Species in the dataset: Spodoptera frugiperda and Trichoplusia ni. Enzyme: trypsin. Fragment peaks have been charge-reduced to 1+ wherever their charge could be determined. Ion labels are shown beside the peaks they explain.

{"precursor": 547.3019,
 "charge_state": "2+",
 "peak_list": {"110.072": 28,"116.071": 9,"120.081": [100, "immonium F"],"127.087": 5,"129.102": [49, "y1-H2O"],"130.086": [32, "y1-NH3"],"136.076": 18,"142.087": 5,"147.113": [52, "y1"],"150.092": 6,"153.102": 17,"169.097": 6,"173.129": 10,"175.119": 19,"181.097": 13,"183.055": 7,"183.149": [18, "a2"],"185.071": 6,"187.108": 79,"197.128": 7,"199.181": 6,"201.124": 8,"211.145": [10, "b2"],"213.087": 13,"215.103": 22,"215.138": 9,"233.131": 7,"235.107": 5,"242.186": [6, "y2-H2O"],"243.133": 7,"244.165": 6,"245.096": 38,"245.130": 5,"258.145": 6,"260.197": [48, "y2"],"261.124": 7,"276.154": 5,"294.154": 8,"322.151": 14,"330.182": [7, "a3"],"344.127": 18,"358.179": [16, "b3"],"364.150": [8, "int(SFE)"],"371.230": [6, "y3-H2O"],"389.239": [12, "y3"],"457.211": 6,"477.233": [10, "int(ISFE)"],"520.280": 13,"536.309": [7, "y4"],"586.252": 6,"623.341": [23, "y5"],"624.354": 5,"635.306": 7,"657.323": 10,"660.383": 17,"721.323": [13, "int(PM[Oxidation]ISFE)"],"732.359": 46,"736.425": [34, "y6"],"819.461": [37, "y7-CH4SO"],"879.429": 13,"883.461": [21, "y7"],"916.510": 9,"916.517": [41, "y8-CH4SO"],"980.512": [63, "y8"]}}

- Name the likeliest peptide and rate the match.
  LPM[Oxidation]ISFELK
Chance of being right: 0.99

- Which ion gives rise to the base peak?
  It is immonium F at m/z 120.081: the immonium ion of phenylalanine.